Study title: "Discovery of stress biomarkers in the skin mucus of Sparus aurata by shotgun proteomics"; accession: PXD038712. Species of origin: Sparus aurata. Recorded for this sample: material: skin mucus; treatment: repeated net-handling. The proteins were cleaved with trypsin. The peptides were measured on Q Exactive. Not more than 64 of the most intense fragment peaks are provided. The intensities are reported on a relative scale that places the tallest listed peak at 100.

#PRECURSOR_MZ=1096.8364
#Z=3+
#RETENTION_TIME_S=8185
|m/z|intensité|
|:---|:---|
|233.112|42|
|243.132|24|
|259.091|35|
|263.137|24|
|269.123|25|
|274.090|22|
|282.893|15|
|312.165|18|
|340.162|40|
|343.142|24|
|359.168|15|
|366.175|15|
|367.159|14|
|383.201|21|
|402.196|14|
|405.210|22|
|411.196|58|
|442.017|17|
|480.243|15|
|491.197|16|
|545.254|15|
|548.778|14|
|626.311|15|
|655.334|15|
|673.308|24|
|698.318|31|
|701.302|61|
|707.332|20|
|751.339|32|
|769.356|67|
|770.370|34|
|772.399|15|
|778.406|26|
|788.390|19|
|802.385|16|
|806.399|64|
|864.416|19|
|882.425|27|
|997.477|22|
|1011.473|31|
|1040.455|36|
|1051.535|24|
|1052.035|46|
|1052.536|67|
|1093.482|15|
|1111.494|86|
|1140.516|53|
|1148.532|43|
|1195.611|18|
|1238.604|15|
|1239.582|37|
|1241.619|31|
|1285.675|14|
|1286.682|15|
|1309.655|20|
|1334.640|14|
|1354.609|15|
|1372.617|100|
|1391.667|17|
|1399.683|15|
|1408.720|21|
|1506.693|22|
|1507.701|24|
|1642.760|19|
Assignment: LYQSTGGVPGGMPGGFPGGGAAPGGGASSGPTIEEVD, probability 90%
Formula: C141H214N38O51S; Monoisotopic mass: 3287.5041 Da; Precursor mass error: -5.1 ppm; Bond coverage: 9 of 36; Source protein: Heat shock protein family A (Hsp70) member 8b (HSPA8, A0A671X7J1); Taxon: Sparus aurata; Precursor neutral mass: 3287.487 Da
Assignments: 233.112 (y2); 269.123 (internal-PGGG); 340.162 (internal-PGGGA); 343.142 (internal-PGGM); 359.168 (internal-PGGF); 405.210 (b3); 411.196 (internal-PGGGAA); 491.197 (y4); 707.332 (b7); 778.406 (a8); 788.390 (b8-H2O); 802.385 (y7); 806.399 (b8); 1148.532 (b12); 1354.609 (y15-H2O); 1372.617 (y15); 1506.693 (b16); 1507.701 (b16 isotope); 1642.760 (b18-H2O)